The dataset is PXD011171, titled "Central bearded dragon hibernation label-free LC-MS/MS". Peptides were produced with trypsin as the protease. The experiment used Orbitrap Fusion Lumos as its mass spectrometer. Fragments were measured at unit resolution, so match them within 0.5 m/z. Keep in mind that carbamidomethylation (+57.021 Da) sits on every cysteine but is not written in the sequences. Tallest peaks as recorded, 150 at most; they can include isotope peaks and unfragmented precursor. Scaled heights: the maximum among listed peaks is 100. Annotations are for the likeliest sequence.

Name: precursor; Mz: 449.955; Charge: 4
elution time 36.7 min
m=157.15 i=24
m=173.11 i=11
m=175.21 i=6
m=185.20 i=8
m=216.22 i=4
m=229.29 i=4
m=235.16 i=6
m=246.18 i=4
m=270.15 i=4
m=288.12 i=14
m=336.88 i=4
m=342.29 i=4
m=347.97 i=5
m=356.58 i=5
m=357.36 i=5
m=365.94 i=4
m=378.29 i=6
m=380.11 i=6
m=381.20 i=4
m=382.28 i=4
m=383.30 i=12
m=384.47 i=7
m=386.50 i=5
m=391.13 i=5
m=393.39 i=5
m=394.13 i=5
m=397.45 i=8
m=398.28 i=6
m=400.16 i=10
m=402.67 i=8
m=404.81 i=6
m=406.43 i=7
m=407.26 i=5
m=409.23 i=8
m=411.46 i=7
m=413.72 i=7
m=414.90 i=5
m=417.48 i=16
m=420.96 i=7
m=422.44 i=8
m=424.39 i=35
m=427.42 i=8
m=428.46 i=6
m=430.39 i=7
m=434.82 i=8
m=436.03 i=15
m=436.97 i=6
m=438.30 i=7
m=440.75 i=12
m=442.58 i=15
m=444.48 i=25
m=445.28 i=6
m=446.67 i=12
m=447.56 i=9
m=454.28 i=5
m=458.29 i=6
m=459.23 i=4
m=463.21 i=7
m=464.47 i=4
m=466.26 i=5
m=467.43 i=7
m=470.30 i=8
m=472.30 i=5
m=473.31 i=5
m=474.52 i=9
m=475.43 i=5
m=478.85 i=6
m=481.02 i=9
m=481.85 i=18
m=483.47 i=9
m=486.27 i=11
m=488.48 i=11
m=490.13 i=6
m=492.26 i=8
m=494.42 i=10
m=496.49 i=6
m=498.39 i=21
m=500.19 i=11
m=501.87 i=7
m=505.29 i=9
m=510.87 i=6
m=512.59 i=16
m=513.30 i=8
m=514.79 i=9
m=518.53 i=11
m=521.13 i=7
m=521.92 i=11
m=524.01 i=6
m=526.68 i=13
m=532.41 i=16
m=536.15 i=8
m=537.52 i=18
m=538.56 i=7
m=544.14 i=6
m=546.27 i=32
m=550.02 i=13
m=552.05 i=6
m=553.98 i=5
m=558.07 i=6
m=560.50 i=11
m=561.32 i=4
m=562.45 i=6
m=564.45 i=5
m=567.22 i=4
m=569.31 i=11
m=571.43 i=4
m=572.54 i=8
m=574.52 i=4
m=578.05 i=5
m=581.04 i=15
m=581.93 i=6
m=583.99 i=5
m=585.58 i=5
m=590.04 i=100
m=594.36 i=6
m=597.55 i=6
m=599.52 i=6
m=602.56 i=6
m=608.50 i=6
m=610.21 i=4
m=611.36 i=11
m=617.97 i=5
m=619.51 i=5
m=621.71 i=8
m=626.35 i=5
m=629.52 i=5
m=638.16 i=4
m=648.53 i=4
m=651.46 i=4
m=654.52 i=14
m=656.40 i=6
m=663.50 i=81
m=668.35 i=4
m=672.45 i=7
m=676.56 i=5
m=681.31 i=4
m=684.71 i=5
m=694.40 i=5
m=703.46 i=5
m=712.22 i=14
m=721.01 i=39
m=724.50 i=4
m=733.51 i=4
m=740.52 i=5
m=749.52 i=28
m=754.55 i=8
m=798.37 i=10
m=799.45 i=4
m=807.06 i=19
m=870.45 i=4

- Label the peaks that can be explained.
  175.21 = y1; 463.21 = y3; 424.39 = y6(2+); 481.85 = y7(2+); 546.27 = y8(2+); 590.04 = y9(2+); 663.50 = y10(2+); 721.01 = y11(2+); 749.52 = y12(2+); 807.06 = y13(2+); 185.20 = b2; 472.30 = b5; 157.15 = a2 or y1-18

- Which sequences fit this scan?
  ALDGDFSEDNRNKCR
Reliability: very strong